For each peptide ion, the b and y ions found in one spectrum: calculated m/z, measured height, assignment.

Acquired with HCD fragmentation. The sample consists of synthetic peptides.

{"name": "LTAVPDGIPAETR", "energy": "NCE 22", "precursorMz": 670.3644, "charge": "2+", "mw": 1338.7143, "mz_array": [215.139, 276.167, 286.176, 385.245, 478.246, 482.297, 527.780, 563.299, 573.299, 597.324, 613.822, 654.346, 686.383, 743.405, 767.430, 858.432, 955.484, 1054.553, 1064.562, 1125.590], "intensity_array": [4, 1, 17, 33, 17, 1, 5, 1, 9, 1, 1, 1, 1, 3, 3, 2, 100, 2, 1, 3], "ann": ["b2", "y2", "b3", "b4", "y9^2", "b5", "y10^2", "y11^2", "y5", "b6", "y12^2", "b7", "y6", "y7", "b8", "y8", "y9", "y10", "b11", "y11"]}

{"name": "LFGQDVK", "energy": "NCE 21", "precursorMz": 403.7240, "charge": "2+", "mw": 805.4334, "mz_array": [147.113, 246.181, 261.160, 347.182, 546.288, 561.267, 693.357], "intensity_array": [9, 16, 22, 3, 100, 9, 55], "ann": ["y1", "y2", "b2", "y6^2", "y5", "b5", "y6"]}

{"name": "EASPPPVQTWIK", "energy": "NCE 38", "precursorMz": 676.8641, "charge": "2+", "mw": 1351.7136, "mz_array": [147.113, 201.087, 260.197, 436.255, 446.276, 484.782, 533.308, 547.324, 675.382, 774.451, 806.404, 871.504, 968.556, 1065.609], "intensity_array": [39, 27, 16, 18, 9, 100, 17, 18, 18, 13, 5, 79, 98, 13], "ann": ["y1", "b2", "y2", "y7^2", "y3", "y8^2", "y9^2", "y4", "y5", "y6", "b8", "y7", "y8", "y9"]}

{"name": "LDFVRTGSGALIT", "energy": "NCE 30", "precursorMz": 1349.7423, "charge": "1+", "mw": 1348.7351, "mz_array": [376.187, 631.356, 732.404, 875.495, 876.457, 933.479, 974.563, 1004.516, 1117.600, 1121.631, 1230.684], "intensity_array": [7, 13, 2, 2, 3, 2, 5, 3, 7, 100, 20], "ann": ["b3", "b5", "b6", "y9", "b8", "b9", "y10", "b10", "b11", "y11", "b12"]}

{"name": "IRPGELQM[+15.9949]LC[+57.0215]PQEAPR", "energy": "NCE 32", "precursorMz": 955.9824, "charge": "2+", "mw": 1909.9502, "mz_array": [175.119, 270.192, 272.172, 343.209, 553.309, 697.363, 784.882, 821.390, 857.393, 970.477, 1214.602, 1568.756, 1641.772], "intensity_array": [30, 66, 30, 100, 25, 36, 10, 40, 19, 15, 13, 12, 27], "ann": ["y1", "b2", "y2", "y3", "b5", "y6", "b13^2", "y14^2", "y7", "y8", "b10", "b13", "y14"]}

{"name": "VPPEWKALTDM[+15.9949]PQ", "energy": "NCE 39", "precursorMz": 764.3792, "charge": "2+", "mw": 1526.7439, "mz_array": [147.076, 197.128, 244.129, 294.181, 391.165, 423.224, 569.301, 609.303, 691.345, 714.845, 720.323, 737.398, 808.435, 919.455, 921.519, 1105.535, 1137.594, 1284.629, 1331.630], "intensity_array": [26, 12, 100, 1, 3, 2, 1, 2, 4, 1, 1, 1, 3, 1, 1, 1, 1, 1, 2], "ann": ["y1", "b2", "y2", "b3", "y3", "b4", "b10^2", "b5", "b12^2", "y12^2", "y6", "b6", "b7", "y8", "b8", "y9", "b10", "b11", "y11"]}

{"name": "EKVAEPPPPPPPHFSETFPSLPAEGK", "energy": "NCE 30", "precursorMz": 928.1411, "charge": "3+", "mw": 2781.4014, "mz_array": [147.113, 204.134, 258.145, 357.213, 376.203, 424.729, 428.250, 473.256, 501.267, 557.293, 614.351, 654.346, 798.436, 822.407, 870.933, 919.460, 967.986, 1016.512, 1065.039, 1113.565, 1262.626], "intensity_array": [11, 12, 21, 28, 12, 12, 11, 11, 98, 41, 10, 11, 50, 10, 13, 59, 51, 100, 27, 43, 20], "ann": ["y1", "y2", "b2", "b3", "b7^2", "b8^2", "b4", "y9^2", "y5", "b5", "y6", "b6", "y8", "y15^2", "y16^2", "y17^2", "y18^2", "y19^2", "y20^2", "y21^2", "y12"]}

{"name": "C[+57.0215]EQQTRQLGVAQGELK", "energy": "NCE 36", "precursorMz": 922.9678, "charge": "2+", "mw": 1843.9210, "mz_array": [147.113, 260.197, 290.081, 418.139, 446.261, 522.748, 546.198, 551.259, 574.320, 600.793, 636.312, 645.357, 728.852, 744.425, 778.431, 801.446, 803.346, 931.405, 1044.489, 1101.511, 1200.579, 1271.616, 1299.738, 1399.675, 1427.797, 1456.696, 1585.739], "intensity_array": [86, 100, 53, 25, 77, 9, 7, 37, 23, 20, 10, 59, 6, 7, 9, 28, 34, 31, 47, 32, 64, 63, 7, 22, 7, 9, 31], "ann": ["y1", "y2", "b2", "b3", "y4", "b8^2", "b4", "b9^2", "y5", "b10^2", "b11^2", "y6", "b13^2", "y7", "y14^2", "y8", "b6", "b7", "b8", "b9", "b10", "b11", "y12", "b12", "y13", "b13", "b14"]}